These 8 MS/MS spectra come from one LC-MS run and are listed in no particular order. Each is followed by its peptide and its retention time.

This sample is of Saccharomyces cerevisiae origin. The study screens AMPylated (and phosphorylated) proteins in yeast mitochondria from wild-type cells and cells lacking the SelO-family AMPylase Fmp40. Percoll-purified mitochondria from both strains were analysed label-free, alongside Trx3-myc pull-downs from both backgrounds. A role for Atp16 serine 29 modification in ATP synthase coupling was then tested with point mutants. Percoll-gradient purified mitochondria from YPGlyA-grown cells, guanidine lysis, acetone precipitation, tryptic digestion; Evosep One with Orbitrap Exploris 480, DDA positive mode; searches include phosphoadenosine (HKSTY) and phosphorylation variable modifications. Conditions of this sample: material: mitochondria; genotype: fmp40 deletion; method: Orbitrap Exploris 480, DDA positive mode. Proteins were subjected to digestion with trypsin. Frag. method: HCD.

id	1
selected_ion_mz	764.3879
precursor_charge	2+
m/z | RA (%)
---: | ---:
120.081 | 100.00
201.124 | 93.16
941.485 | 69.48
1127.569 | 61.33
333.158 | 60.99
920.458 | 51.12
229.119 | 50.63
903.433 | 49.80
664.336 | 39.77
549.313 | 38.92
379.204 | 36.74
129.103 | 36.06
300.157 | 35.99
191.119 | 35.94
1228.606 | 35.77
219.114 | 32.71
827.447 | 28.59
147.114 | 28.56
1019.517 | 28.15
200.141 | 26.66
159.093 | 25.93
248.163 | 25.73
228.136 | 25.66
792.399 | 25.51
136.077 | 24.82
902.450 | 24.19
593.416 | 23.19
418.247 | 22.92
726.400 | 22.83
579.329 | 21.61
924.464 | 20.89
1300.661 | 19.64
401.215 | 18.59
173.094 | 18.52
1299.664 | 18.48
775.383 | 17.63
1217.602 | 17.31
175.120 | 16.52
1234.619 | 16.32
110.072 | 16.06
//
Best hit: DIATWNTFYLAGR
Confidence: 99%
Labelled peaks: y1 = 175.120, y5 = 579.329, y6 = 726.400, y7 = 827.447, y8 = 941.485, y9 = 1127.569, y10 = 1228.606, y11 = 1299.664, b2 = 229.119, b3 = 300.157, y8-NH3 = 924.464, a2 = 201.124, AT internal = 173.094, Imm-F = 120.081, Imm-Y = 136.077, Imm-W = 159.093, y11 M+1 = 1300.661
Eluted at 72.8 min

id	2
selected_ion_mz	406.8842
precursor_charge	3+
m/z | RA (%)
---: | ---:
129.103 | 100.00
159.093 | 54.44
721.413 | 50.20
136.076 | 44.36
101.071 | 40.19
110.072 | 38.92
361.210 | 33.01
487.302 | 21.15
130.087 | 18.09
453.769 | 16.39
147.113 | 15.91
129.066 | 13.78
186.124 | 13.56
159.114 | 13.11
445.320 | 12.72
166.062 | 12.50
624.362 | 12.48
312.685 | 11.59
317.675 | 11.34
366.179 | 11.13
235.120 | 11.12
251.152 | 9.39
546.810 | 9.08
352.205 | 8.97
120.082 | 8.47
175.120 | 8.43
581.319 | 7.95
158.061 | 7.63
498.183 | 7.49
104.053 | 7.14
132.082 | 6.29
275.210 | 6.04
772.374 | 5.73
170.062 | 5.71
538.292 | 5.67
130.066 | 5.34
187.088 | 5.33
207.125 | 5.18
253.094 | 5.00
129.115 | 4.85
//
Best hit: IHDMNYGLKK
Confidence: 99%
Labelled peaks: y1 = 147.113, y2 = 275.210, y4 = 445.320, b2 = 251.152, b3 = 366.179, y1-H2O = 129.103, y1-NH3 = 130.087, HDMN internal = 498.183, Imm-M = 104.053, Imm-H = 110.072, Imm-Y = 136.076
Eluted at 11.2 min

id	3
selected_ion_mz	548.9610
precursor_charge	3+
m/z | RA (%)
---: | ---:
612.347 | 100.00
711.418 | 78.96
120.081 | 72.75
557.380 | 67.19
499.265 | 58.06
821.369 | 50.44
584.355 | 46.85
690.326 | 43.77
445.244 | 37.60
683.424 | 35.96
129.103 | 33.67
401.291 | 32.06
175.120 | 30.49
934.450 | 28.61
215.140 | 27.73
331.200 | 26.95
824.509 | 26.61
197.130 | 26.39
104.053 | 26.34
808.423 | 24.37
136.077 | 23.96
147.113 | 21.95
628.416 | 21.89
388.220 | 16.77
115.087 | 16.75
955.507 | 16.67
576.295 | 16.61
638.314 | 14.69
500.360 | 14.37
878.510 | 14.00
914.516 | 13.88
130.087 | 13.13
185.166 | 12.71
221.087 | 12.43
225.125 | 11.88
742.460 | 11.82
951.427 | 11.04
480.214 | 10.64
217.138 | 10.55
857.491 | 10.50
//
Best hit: RSPTGIVLMNMGGPSK
Confidence: 99%
Labelled peaks: y1 = 147.113, y3 = 331.200, y4 = 388.220, y5 = 445.244, y7 = 690.326, y8 = 821.369, y9 = 934.450, b5 = 499.265, b6 = 612.347, b7 = 711.418, b8 = 824.509, y1-H2O = 129.103, y1-NH3 = 130.087, a6 = 584.355, a7 = 683.424, Imm-M = 104.053
Eluted at 41.7 min

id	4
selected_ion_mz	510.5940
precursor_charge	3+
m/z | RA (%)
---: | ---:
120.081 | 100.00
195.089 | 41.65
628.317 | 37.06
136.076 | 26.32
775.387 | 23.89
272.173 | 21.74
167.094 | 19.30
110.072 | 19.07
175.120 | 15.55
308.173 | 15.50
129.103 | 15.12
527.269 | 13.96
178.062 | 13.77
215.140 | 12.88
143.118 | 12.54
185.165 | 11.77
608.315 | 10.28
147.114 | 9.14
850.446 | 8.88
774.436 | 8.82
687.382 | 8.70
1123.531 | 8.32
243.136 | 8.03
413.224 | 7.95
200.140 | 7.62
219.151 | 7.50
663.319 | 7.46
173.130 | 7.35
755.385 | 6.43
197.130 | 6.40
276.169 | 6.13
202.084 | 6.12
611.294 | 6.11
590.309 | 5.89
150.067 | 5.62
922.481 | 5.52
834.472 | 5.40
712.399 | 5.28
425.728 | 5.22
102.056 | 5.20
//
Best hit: GHLVSNFFTNHTR
Confidence: 99%
Labelled peaks: y1 = 175.120, y2 = 276.169, y3 = 413.224, y4 = 527.269, y5 = 628.317, y6 = 775.387, y9 = 1123.531, b2 = 195.089, b3 = 308.173, b6 = 608.315, b7 = 755.385, y5-NH3 = 611.294, b6-H2O = 590.309, a2 = 167.094, SN internal = 202.084, Imm-H = 110.072, Imm-F = 120.081
Eluted at 30.5 min

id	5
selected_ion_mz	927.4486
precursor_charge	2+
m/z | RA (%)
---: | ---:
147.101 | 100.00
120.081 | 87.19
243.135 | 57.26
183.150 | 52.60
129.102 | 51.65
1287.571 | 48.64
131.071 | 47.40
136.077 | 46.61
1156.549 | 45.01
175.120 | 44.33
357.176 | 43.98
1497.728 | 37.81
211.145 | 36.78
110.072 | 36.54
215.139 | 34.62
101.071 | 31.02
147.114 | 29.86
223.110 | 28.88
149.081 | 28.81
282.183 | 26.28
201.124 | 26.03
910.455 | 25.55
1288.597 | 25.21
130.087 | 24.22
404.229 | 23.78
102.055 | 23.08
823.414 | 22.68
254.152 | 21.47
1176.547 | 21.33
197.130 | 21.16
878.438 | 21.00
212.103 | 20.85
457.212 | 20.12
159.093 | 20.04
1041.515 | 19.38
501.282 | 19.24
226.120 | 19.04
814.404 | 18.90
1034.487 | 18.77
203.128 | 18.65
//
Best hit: IENPLMDFAYQQWAK
Confidence: 99%
Labelled peaks: y1 = 147.114, y3 = 404.229, y6 = 823.414, y8 = 1041.515, y9 = 1156.549, y10 = 1287.571, y12 = 1497.728, b2 = 243.135, b3 = 357.176, y1-H2O = 129.102, y1-NH3 = 130.087, y2-NH3 = 201.124, b10-H2O = 1176.547, a2 = 215.139, PL-CO internal = 183.150, PL internal = 211.145, NP internal = 212.103, PLMD internal = 457.212, Imm-Q = 101.071, Imm-E = 102.055, Imm-F = 120.081, Imm-Y = 136.077, Imm-W = 159.093
Eluted at 85.6 min

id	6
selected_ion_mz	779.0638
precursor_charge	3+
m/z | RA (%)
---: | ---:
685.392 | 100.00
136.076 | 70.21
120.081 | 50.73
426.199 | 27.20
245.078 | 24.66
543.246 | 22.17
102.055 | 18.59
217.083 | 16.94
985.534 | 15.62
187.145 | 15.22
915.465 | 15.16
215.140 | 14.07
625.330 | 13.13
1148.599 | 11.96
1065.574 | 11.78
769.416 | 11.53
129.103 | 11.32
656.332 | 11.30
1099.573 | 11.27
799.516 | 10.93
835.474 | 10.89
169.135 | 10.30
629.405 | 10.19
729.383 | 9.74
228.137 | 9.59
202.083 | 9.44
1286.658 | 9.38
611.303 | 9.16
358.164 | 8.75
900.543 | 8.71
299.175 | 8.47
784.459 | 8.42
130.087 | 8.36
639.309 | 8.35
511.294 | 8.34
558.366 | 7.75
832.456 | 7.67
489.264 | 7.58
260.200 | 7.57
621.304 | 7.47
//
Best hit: DELNALLTTSEYSNVPVNDIK
Confidence: 99%
Labelled peaks: y2 = 260.200, y4 = 489.264, y6 = 685.392, y7 = 784.459, y9 = 985.534, y10 = 1148.599, b2 = 245.078, b3 = 358.164, b5 = 543.246, b6 = 656.332, b7 = 769.416, y1-H2O = 129.103, y1-NH3 = 130.087, b6-NH3 = 639.309, a2 = 217.083, LT-CO internal = 187.145, SN internal = 202.083, LT internal = 215.140, LN internal = 228.137, LNA internal = 299.175, PVND internal = 426.199, Imm-E = 102.055, Imm-Y = 136.076
Eluted at 71.7 min

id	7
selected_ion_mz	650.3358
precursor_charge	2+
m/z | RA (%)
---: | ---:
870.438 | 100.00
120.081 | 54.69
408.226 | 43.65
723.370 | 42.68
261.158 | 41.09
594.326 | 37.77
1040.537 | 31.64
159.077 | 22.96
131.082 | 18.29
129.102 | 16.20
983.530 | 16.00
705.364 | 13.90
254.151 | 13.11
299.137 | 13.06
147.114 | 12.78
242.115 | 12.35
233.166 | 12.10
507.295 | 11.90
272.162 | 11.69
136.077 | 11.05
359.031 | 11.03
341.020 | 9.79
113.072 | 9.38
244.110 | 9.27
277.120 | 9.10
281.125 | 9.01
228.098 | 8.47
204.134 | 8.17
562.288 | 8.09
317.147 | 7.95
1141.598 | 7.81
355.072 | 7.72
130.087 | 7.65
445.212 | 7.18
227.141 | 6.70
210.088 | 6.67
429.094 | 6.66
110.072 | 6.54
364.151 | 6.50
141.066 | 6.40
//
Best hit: ASTGLFESVFGGK
Confidence: 99%
Labelled peaks: y1 = 147.114, y2 = 204.134, y3 = 261.158, y4 = 408.226, y5 = 507.295, y6 = 594.326, y7 = 723.370, y8 = 870.438, y9 = 983.530, y10 = 1040.537, y11 = 1141.598, b2 = 159.077, b4 = 317.147, y1-H2O = 129.102, y1-NH3 = 130.087, y7-H2O = 705.364, y11-H2O++ = 562.288, b2-H2O = 141.066, b3-H2O = 242.115, b4-H2O = 299.137, a2 = 131.082, TGL-H2O internal = 254.151, TGL internal = 272.162, FE internal = 277.120, FES internal = 364.151, Imm-F = 120.081
Eluted at 67.9 min

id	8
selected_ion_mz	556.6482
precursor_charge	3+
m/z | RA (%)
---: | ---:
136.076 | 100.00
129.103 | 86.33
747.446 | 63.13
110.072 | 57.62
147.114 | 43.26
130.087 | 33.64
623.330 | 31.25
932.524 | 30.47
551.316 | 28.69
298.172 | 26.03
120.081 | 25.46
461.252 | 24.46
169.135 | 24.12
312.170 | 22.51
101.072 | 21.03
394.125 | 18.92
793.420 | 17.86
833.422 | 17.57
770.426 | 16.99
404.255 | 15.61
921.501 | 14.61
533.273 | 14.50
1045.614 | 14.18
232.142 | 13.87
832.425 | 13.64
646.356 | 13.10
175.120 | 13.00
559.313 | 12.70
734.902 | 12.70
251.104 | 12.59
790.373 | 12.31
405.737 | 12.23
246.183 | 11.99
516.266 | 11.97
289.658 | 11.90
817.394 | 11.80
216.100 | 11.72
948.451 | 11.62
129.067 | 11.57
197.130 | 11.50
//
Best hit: KAGQTHLGQPVFASVK
Confidence: 99%
Labelled peaks: y1 = 147.114, y2 = 246.183, y4 = 404.255, y5 = 551.316, y7 = 747.446, y9 = 932.524, y10 = 1045.614, y14++ = 734.902, y15++ = 770.426, b6 = 623.330, b6++ = 312.170, b9 = 921.501, b9++ = 461.252, b11++ = 559.313, y1-H2O = 129.103, y1-NH3 = 130.087, b3-H2O++ = 120.081, AG internal = 129.067, PV-CO internal = 169.135, PV internal = 197.130, Imm-Q = 101.072, Imm-H = 110.072
Eluted at 21.7 min